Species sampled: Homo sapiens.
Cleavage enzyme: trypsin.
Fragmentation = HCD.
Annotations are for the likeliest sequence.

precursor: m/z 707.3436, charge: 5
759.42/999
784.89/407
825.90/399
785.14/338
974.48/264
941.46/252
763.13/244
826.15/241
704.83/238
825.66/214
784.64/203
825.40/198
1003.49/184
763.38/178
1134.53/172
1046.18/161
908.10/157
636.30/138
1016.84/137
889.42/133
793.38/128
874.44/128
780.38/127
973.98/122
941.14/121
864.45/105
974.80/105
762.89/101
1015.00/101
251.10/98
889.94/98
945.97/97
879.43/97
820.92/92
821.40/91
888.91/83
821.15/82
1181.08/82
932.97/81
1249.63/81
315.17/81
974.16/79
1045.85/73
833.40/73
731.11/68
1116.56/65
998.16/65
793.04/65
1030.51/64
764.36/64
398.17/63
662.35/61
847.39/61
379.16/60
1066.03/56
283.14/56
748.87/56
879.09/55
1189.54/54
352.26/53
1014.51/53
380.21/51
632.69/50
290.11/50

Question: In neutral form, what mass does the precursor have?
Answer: The calculation (m/z − 1.00728) × 5 returns 3531.682 Da.

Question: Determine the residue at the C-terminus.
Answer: The residue is arginine (R).

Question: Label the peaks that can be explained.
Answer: 251.10 (internal-YS); 315.17 (internal-SGAV); 379.16 (internal-YSGA); 380.21 (y6(2+)); 398.17 (b3); 636.30 (y10(2+)); 662.35 (y5); 704.83 (y11(2+)); 759.42 (y6); 784.89 (b15-H2O(2+)); 833.40 (y21(3+)); 874.44 (y7); 879.09 (y22(3+)); 879.43 (y22(3+)+i); 888.91 (y14(2+)); 908.10 (y23(3+)); 941.14 (y24(3+)); 973.98 (y16(2+)); 974.16 (y25(3+)); 974.48 (y16(2+)+i); 1003.49 (y8); 1016.84 (y27(3+)); 1030.51 (y17(2+)); 1045.85 (y28(3+)); 1046.18 (y28(3+)+i); 1066.03 (y18(2+)); 1116.56 (y19(2+)); 1134.53 (y9); 1181.08 (y20(2+)); 1249.63 (y21(2+))

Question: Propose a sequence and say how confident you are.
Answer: SFYSGAVVSHHETALGLPRDHHMEDPSWITR
Est. probability: 99%

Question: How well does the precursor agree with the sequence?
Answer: +2.1 ppm, based on a calculated m/z of 707.3421.

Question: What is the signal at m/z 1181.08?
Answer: Ion y20(2+) is the peak at m/z 1181.08: the last 20 residues (ETALGLPRDHHMEDPSWITR), charge 2+.

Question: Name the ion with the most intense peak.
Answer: m/z 759.42: y6, the last 6 residues (PSWITR), charge 1+.